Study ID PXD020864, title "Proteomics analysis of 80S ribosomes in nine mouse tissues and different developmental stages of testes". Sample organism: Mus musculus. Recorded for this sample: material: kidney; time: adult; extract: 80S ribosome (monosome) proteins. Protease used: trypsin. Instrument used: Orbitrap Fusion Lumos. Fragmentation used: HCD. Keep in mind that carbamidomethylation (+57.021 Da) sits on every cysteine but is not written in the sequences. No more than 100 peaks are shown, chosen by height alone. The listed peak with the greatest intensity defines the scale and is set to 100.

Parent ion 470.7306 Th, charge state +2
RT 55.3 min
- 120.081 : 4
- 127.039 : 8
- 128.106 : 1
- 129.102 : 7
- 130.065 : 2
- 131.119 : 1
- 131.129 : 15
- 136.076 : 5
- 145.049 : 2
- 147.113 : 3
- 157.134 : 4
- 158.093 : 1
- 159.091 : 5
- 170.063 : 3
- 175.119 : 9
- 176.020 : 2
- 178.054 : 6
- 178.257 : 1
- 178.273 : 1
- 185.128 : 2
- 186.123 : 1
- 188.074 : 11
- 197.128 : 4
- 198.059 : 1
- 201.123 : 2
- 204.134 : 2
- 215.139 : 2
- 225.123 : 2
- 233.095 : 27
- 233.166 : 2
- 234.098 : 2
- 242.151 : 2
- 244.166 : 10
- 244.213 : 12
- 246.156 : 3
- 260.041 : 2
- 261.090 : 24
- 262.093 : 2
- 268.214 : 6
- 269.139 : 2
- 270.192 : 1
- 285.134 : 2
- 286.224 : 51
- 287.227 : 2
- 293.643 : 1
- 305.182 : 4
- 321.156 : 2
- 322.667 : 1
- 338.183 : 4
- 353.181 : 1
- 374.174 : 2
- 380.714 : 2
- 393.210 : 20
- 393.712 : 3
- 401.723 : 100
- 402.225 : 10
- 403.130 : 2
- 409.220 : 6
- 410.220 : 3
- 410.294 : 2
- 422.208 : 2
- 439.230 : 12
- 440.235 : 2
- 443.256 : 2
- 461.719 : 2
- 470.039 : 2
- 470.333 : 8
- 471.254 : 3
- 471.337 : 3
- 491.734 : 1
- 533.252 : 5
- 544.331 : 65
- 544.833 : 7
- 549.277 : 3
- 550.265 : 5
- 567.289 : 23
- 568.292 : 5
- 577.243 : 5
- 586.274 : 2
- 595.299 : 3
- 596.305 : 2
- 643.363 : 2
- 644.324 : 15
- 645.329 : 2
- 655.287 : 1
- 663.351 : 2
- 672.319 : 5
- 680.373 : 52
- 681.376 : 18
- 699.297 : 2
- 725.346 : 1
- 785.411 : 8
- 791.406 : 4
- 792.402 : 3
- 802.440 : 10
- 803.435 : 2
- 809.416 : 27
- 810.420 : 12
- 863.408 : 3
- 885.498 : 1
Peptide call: MELQTYR, 99%
Molecular formula: C40H65N11O13S
Theoretical neutral mass: 939.4484 Da
Precursor error: -1.9 ppm
Bond coverage: 6 of 6
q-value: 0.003
Specificity: one end was not made by the enzyme
Matched peaks: 175.119: y1, 338.183: y2, 439.230: y3, 567.289: y4, 680.373: y5, 809.416: y6, 261.090: b2, 374.174: b3, 158.093: y1-NH3, 321.156: y2-NH3, 422.208: y3-NH3, 549.277: y4-H2O, 550.265: y4-NH3, 663.351: y5-NH3, 791.406: y6-H2O, 233.095: a2, 136.076: imm. Y, 234.098: a2 13C, 262.093: b2 13C, 440.235: y3 13C, 568.292: y4 13C, 681.376: y5 13C, 792.402: y6-H2O 13C, 810.420: y6 13C